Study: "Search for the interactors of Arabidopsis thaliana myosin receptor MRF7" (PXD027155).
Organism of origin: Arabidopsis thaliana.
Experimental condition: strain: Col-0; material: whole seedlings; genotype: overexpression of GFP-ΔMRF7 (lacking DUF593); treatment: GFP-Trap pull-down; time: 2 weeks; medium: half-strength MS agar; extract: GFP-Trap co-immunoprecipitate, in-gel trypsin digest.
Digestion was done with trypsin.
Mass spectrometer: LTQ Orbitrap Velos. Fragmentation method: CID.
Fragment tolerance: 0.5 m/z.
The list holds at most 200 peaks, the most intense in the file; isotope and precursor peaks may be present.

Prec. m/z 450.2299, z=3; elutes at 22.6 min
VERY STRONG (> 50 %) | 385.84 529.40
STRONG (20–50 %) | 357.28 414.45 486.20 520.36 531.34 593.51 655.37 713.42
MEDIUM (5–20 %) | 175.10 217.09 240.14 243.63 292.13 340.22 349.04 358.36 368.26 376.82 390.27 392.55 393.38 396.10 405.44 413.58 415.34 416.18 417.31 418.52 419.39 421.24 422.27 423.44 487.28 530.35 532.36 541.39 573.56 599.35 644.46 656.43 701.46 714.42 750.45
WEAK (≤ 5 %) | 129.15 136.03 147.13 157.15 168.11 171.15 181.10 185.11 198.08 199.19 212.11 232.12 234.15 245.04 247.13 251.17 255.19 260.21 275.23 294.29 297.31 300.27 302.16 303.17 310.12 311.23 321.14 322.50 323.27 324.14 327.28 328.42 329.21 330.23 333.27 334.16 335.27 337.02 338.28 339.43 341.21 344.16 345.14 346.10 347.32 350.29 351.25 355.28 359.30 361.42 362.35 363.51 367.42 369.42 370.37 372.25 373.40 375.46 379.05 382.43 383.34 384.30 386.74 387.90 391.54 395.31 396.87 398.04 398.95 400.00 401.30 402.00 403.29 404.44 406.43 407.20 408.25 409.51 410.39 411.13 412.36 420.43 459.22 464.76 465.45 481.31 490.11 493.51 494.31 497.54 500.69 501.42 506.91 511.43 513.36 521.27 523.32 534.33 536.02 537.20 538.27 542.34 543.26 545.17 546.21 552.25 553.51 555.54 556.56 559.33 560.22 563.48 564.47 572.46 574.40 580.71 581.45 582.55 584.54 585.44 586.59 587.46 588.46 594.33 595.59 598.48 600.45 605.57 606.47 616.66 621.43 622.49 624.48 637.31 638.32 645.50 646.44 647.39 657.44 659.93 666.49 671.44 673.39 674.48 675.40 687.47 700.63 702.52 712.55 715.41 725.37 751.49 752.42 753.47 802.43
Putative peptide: YKESELIHC(+71.04)R 0.90
Modifications: propionamide on C9
Precursor mass error: +5.4 ppm
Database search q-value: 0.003
Fragment assignments: 349.04 (y2+); 486.20 (y3+); 599.35 (y4+); 529.40 (y8++); 593.51 (y9++); 396.10 (y9+++); 292.13 (b2+); 637.31 (b5+); 520.36 (y8-H2O++); 487.28 (y3+ iso1); 600.45 (y4+ iso1)